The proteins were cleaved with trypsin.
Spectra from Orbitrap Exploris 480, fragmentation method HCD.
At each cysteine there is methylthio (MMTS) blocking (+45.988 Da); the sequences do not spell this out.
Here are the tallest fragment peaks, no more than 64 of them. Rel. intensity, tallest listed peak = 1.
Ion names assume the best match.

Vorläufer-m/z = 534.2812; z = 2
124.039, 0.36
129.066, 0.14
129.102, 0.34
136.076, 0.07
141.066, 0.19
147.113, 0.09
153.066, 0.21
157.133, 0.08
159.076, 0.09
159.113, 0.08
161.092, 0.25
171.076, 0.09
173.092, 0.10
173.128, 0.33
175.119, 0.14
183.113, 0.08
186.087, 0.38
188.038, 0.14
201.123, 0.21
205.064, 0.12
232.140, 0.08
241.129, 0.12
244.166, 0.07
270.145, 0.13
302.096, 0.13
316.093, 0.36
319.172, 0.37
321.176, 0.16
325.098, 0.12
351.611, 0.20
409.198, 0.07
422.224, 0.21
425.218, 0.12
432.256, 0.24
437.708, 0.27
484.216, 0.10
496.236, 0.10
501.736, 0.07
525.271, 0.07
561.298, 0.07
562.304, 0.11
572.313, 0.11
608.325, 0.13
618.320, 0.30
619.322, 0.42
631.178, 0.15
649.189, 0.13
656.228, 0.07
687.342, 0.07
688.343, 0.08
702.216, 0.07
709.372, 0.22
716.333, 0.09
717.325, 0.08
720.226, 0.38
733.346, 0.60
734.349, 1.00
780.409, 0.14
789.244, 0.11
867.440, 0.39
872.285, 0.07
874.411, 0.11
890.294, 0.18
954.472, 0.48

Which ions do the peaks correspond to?
147.113 (y1), 321.176 (y3), 422.224 (y4), 608.325 (y6), 709.372 (y7), 780.409 (y8), 867.440 (y9), 954.472 (y10), 201.123 (b2), 129.102 (y1-H2O), 425.218 (y9-H2O 2+), 183.113 (b2-H2O), 270.145 (b3-H2O), 173.128 (a2), 525.271 (precursor-H2O 2+)

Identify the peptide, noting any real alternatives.
ISSATSVTSSK 0.99

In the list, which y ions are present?
y1, y3, y4, y6, y7, y8, y9 and y10.

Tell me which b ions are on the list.
b2.

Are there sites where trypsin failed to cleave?
It has none.